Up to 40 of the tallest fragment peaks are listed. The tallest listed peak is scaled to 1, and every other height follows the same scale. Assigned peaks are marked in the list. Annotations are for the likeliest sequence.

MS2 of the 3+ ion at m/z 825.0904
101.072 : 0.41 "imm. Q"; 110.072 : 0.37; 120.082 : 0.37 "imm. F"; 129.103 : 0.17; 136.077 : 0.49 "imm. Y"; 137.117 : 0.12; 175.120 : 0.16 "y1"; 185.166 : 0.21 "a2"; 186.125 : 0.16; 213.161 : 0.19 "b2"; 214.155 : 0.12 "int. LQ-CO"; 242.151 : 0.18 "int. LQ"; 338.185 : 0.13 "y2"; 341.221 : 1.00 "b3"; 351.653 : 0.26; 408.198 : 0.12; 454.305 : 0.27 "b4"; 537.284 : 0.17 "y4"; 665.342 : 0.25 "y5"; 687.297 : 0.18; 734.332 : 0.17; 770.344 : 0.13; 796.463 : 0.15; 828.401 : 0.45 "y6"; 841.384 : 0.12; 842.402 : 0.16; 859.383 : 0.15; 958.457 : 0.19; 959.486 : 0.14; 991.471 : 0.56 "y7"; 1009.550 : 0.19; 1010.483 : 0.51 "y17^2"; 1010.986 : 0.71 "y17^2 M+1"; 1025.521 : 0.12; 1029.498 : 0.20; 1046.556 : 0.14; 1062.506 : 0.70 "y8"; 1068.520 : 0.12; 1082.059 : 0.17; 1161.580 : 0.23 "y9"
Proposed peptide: VLQLPPTFEDTAVAYYQQAYR
Reliability: near certain, 99%
Other candidates: none found
Modifications: none | Monoisotopic mass: 2472.2325 Da | Source protein: Transcription factor IIIB 50 kDa subunit (BRF2, Q9HAW0) | Residues: 82-102

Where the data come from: Sample organism: Homo sapiens. Recorded for this sample: extract: whole proteome; method: triplex SILAC (light/medium/heavy), basic reversed-phase fractionation, Q Exactive; silac mix: light DMSO, medium lenalidomide 1 uM, heavy lenalidomide 10 uM; fraction: 22. Protease for the digest: trypsin. MS2 fragmentation method: HCD.